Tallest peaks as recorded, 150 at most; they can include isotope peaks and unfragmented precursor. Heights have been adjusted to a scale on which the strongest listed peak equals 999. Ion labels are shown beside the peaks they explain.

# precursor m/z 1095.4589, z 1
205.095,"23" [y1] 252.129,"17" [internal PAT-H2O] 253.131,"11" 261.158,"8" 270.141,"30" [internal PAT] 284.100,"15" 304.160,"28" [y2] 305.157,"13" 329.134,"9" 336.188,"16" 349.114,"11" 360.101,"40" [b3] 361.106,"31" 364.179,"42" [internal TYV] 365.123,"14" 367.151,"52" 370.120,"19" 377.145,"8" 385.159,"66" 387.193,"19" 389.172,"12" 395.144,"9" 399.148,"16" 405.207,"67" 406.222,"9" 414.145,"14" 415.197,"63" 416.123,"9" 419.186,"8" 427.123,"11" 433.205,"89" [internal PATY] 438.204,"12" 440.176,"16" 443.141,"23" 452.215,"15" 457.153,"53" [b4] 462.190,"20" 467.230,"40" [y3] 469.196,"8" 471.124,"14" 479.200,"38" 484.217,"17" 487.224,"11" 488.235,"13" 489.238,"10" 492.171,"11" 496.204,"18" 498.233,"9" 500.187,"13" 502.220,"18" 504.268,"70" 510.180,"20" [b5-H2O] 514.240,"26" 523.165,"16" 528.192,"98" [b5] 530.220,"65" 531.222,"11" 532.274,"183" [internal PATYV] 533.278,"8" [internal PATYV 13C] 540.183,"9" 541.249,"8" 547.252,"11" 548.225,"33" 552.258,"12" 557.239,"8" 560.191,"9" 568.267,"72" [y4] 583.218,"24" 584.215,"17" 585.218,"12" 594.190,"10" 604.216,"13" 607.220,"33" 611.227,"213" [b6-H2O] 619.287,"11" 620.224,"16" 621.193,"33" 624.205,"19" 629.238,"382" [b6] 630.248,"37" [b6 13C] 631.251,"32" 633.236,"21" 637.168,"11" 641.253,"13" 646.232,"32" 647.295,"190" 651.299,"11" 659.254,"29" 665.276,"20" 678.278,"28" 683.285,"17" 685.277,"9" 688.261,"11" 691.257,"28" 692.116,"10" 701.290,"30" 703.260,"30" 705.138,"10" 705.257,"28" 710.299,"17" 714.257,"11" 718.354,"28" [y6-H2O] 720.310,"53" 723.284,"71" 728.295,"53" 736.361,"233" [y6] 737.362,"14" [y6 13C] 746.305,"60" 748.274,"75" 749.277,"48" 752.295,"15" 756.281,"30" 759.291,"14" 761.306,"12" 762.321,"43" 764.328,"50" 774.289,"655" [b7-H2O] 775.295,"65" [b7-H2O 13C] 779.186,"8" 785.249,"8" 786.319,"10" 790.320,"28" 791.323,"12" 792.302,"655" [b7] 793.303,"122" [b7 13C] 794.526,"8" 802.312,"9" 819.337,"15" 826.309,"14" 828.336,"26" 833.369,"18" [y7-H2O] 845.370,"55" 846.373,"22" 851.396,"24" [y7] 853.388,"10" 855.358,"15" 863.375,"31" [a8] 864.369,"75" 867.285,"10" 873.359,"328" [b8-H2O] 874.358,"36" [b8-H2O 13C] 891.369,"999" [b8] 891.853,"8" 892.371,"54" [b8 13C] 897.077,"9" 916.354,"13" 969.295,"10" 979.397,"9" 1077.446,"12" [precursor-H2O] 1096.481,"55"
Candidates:
1. DEDPATYVW (prob. 99%)
PTMs: none
Chemical formula: C50H66N10O18
Monoisotopic mass: 1094.4557 Da
Error: -3.7 ppm
Matched intensity: 63%
Bond coverage: 7 of 8
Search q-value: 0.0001
From protein: Hyaluronan synthase 1 (HAS1, Q92839)
Location: 154-162
Precursor neutral mass: 1094.452 Da
Stretches of unproven order: D1-E2

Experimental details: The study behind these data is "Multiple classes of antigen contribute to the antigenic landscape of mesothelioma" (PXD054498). Sample: Homo sapiens. The sample: material: pleural effusion cells; clinical group: epithelioid malignant pleural mesothelioma; extract: HLA class I peptides (W6/32 immunoprecipitation). No protease step here; the peptides were measured undigested. Tandem mass spectra were obtained on Bruker Daltonics timsTOF series.